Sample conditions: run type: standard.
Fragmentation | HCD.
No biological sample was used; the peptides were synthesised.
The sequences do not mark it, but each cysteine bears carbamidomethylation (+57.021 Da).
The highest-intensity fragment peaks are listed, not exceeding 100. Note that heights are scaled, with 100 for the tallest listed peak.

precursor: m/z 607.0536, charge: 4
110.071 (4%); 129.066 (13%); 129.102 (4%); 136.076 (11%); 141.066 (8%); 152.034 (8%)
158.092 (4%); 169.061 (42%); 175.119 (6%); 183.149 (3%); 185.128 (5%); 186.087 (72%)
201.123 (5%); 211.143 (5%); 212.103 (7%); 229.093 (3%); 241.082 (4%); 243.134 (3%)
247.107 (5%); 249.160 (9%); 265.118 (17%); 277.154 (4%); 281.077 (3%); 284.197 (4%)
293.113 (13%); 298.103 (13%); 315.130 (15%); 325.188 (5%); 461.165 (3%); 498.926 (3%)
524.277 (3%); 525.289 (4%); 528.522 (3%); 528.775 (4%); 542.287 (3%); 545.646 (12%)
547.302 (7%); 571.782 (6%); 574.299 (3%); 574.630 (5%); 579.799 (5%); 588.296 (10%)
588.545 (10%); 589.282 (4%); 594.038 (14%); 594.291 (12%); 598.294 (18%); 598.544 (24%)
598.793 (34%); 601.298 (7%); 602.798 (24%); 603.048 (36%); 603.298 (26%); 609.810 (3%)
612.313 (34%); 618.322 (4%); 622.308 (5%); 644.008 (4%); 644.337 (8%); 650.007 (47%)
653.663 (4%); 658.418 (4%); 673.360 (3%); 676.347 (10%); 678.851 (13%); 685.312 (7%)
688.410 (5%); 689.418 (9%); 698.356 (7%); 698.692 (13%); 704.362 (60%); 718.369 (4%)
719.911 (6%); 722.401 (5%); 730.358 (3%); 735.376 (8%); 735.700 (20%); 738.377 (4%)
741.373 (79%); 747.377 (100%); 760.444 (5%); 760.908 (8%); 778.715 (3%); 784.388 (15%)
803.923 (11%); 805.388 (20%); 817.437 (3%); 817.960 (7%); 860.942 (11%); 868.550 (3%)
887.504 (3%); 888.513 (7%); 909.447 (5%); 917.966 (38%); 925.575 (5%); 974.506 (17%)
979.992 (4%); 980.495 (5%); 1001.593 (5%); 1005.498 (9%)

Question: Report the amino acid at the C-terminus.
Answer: Arginine, R.

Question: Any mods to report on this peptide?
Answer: No, there is none to report.

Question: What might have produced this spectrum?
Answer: GQEYINNIHLTHSLEECLVR
Confidence: 0.99

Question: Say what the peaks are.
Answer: 110.071 [imm. H], 136.076 [imm. Y], 158.092 [a2], 169.061 [b2-NH3], 175.119 [y1], 186.087 [b2], 201.123 [int. SL], 229.093 [int. NN], 243.134 [int. LE], 249.160 [int. YI-CO], 265.118 [int. EY-CO], 277.154 [int. YI], 293.113 [int. EY], 298.103 [b3-NH3], 315.130 [b3], 461.165 [b4-NH3], 528.522 [y17++++], 528.775 [y17++++ 13C], 547.302 [y4], 571.782 [y9++], 574.299 [y14+++], 574.630 [y14+++ 13C], 602.798 [precursor-NH3++++], 603.048 [precursor-NH3++++ 13C], 603.298 [precursor-NH3++++ 13C2], 612.313 [y15+++], 622.308 [y10++], 650.007 [y16+++], 676.347 [y5], 678.851 [y11++], 704.362 [y17+++], 738.377 [y12-H2O++], 747.377 [y12++], 803.923 [y13++], 805.388 [y6], 860.942 [y14++], 909.447 [y15-NH3++], 917.966 [y15++], 974.506 [y16++], 1005.498 [y8]